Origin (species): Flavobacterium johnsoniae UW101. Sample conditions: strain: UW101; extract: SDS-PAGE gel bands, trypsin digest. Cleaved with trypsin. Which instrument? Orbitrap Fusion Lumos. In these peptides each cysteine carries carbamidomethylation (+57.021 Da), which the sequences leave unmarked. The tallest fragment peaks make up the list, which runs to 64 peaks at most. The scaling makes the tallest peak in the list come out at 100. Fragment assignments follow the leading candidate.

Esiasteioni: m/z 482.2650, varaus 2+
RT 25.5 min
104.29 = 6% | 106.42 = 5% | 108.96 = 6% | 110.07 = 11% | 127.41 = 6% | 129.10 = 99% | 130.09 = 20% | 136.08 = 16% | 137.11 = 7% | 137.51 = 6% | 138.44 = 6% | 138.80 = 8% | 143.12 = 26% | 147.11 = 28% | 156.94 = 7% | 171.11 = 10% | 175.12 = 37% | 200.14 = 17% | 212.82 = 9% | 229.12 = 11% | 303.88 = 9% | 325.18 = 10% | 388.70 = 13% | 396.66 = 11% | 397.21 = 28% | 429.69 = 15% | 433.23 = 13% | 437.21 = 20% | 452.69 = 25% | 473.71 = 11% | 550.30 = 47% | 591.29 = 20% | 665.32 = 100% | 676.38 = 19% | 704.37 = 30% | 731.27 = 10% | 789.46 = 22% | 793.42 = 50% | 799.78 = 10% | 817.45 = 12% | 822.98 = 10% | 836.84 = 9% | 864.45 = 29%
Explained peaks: 175.12 y1+, 437.21 y3+, 550.30 y4+, 665.32 y5+, 793.42 y6+, 397.21 y6++, 864.45 y7+, 171.11 b2+, 388.70 y6-NH3++, 143.12 a2+, 200.14 int(AK), 229.12 int(DI)
Putative peptide: VAKDIFDR
Assignment confidence: 99%
PTMs: none
Calculated monoisotopic mass: 962.5185 Da
Precursor mass error: -3.2 ppm
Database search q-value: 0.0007
Species: Flavobacterium johnsoniae
Observed mass: 962.515 Da
Order not shown by the fragments: F6-D7